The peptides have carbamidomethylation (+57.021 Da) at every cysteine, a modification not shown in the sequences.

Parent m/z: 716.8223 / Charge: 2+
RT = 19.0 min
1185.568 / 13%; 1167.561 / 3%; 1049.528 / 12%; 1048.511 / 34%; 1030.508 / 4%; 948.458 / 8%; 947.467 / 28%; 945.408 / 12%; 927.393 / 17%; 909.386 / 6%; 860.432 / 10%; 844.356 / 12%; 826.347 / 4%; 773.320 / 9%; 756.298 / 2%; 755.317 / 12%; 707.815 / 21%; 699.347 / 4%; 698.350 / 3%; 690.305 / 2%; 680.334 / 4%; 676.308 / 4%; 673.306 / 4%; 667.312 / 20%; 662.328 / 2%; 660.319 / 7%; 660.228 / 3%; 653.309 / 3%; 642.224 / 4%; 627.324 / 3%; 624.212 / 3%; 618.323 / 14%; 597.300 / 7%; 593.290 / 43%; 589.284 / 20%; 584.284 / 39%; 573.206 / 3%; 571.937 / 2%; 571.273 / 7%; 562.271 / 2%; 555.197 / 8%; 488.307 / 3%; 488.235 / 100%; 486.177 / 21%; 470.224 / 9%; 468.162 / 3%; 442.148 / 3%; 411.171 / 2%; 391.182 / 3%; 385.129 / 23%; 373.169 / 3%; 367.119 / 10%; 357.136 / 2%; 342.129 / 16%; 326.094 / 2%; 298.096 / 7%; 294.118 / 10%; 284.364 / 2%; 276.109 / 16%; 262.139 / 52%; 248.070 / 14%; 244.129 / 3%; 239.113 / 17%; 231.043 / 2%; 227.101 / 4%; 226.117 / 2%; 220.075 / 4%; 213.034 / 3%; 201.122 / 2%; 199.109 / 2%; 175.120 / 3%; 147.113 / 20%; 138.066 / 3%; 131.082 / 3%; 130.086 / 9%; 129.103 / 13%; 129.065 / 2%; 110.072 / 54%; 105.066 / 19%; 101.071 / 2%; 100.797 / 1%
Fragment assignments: 110.072 (immonium H); 129.103 (y1-H2O); 130.086 (y1-NH3); 147.113 (y1); 199.109 (int(TP)); 201.122 (int(SL)); 220.075 (a2); 227.101 (int(PE)); 239.113 (int(HT)); 244.129 (y2-H2O); 248.070 (b2); 262.139 (y2); 298.096 (int(CH)); 342.129 (int(PED)); 357.136 (a3); 367.119 (b3-H2O); 373.169 (y3-H2O); 385.129 (b3); 391.182 (y3); 468.162 (b4-H2O); 470.224 (y4-H2O); 486.177 (b4); 488.235 (y4); 555.197 (b5-H2O); 571.273 (y5-H2O); 573.206 (b5); 584.284 (y11-H2O^2+); 589.284 (y5); 593.290 (y11^2+); 642.224 (b6-H2O); 660.319 (y6); 673.306 (y12^2+); 707.815 (precursor-H2O^2+); 755.317 (b7-H2O); 773.320 (b7); 826.347 (b8-H2O); 844.356 (b8); 860.432 (y8); 927.393 (b9-H2O); 945.408 (b9); 947.467 (y9); 1030.508 (y10-H2O); 1048.511 (y10); 1167.561 (y11-H2O); 1185.568 (y11)
Sequence: SCHTSSLATPEDK
Est. probability: 99%
Modifications: only the fixed ones
Chemical formula: C57H93N17O24S
Theoretical neutral mass: 1431.6300 Da
Explained intensity: 80%
Bonds covered: 11 of 12
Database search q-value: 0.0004
Precursor neutral mass: 1431.630 Da
Order not fixed by the main ion series: S6-L7

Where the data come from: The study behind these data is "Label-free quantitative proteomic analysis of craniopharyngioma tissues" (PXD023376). This sample is of Homo sapiens origin. Sample conditions: material: tumor tissue; clinical group: adamantinomatous craniopharyngioma. The protease here was trypsin. Recorded with HCD fragmentation (instrument: Q Exactive Plus).